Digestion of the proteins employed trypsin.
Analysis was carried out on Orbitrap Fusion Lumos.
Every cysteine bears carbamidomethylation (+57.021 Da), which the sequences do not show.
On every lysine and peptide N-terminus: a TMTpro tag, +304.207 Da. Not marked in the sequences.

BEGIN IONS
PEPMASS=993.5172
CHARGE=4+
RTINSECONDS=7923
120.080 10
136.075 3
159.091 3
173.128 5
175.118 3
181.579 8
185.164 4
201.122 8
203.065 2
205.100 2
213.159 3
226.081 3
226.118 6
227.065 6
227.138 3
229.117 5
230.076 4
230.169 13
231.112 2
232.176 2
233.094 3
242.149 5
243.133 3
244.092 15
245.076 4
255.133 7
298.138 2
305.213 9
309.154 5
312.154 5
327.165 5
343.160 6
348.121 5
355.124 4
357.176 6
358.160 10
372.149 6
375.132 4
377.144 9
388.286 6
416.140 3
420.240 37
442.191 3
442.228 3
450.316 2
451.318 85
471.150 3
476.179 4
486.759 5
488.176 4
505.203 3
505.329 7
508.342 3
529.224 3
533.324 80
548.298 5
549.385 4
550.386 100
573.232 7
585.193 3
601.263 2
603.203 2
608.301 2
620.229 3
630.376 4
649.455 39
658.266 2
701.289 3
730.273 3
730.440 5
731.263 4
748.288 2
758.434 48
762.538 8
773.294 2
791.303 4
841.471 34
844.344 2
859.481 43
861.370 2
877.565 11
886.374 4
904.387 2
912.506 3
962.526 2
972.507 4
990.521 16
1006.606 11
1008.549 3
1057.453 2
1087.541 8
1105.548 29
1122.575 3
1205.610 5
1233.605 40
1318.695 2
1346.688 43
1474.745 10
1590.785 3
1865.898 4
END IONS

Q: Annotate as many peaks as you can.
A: 120.080 = Imm-F; 173.128 = int(IS-CO); 185.164 = int(LV-CO); 201.122 = int(IS); 203.065 = int(SD); 205.100 = int(TM-CO); 213.159 = int(LV); 226.118 = int(PQ); 227.065 = int(ED-H2O); 229.117 = int(DL); 230.076 = int(ND); 233.094 = int(TM); 242.149 = int(QI); 243.133 = int(LE); 244.092 = int(DQ); 245.076 = int(ED); 305.213 = tag ion; 309.154 = int(PQT-H2O); 327.165 = int(PQT); 343.160 = int(NDL); 348.121 = int(TMD); 357.176 = int(DQI); 358.160 = int(LED); 372.149 = int(QDQ); 375.132 = int(MDQ); 377.144 = int(FND); 420.240 = b1; 442.228 = int(NDLV); 451.318 = y1; 476.179 = int(QTMD); 505.203 = int(DQFN); 505.329 = a2; 533.324 = b2; 550.386 = y2; 573.232 = int(PQTMD); 630.376 = b3; 649.455 = y3; 701.289 = int(PQTMDQ); 730.440 = a4; 758.434 = b4; 762.538 = y4; 841.471 = b5-H2O; 859.481 = b5; 877.565 = y5; 962.526 = a6; 972.507 = b6-H2O; 990.521 = b6; 1006.606 = y6; 1087.541 = b7-H2O; 1105.548 = b7; 1205.610 = a8; 1233.605 = b8; 1318.695 = a9; 1346.688 = b9; 1474.745 = b10

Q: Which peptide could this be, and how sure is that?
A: DLPQTMDQIQDQFNDLVISDGSSLEDLVVK (near certain)